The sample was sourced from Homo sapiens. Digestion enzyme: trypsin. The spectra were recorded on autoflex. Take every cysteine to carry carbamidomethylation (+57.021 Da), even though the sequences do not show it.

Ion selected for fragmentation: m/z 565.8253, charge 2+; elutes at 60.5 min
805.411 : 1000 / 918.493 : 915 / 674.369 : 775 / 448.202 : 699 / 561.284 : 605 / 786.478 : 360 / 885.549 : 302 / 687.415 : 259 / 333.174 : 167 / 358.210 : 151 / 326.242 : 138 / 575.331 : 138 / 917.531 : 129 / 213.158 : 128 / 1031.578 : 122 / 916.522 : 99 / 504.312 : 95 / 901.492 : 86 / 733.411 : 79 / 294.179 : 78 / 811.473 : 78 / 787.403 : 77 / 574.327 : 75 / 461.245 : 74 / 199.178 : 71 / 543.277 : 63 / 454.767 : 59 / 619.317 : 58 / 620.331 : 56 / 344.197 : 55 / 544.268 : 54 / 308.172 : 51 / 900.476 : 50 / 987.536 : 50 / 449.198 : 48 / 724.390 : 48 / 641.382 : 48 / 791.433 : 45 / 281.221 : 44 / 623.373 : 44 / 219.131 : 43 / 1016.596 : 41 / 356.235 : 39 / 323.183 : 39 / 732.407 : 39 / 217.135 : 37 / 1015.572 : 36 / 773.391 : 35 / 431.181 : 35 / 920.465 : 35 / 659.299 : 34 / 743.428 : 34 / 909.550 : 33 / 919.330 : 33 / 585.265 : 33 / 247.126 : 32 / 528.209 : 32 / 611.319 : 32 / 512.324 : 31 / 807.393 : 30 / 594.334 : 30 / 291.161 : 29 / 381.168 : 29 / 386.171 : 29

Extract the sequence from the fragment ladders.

The neutral mass of the precursor (m/z 565.8253, 2+) is 1129.636 Da.

Reading from the C-terminal end, the y series starts at water plus a proton (19.018):
y? 333.174: +314.156 = a gap that fits K + W, or Q + W (order open)
y? 448.202: +115.028 = a mass that would fit D
y? 561.284: +113.082 = L/I
y? 674.369: +113.085 = L/I
y? 805.411: +131.042 = M
y? 918.493: +113.082 = L/I
y? 1031.578: +113.085 = L/I
Remaining mass between the last y ion and MH+: 99.07 = V

Starting from a proton (1.007), the b series reads from the N-terminus:
b2 213.158: +212.151 = a gap that fits L/I + V (order open)
b3 326.242: +113.084 = L/I

These steps get as far as VLLMLL[gap 115.028][gap 314.156], leaving the gaps open. Each L may be isoleucine.

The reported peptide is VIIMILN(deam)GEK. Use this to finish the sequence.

N(deam) accounts for the 115.028 gap (calc. 115.027).
GEK accounts for the 314.156 gap (calc. 314.159).
The whole peptide comes to 1129.642 Da, against 1129.636 measured.

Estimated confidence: 0.99
Fragment annotation:
- y3, 333.174
- y4, 448.202
- y5, 561.284
- y6, 674.369
- y7, 805.411
- y8, 918.493
- y9, 1031.578
- b2, 213.158
- b3, 326.242
- y4-NH3, 431.181
- y5-H2O, 543.277
- y7-H2O, 787.403
- y8-H2O, 900.476